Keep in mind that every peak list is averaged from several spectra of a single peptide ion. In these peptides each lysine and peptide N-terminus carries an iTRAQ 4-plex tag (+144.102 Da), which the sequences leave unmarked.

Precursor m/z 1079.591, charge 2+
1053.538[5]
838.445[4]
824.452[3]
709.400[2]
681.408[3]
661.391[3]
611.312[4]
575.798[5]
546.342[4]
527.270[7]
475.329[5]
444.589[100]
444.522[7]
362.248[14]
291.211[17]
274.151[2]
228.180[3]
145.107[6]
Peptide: EKYETNPALYGELAK, very high
Modified residues: only the fixed ones; Share of listed intensity explained: 40%; Bonds covered: 12 of 14
Marked peaks:
145.107 → cleaved tag
274.151 → b1
291.211 → y1
362.248 → y2
475.329 → y3
546.342 → b2
575.798 → b7++
611.312 → b8++
661.391 → y5
681.408 → a3
709.400 → b3
824.452 → y6
838.445 → b4
1053.538 → b6

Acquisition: Source organism: Arabidopsis thaliana. Frag. method: HCD.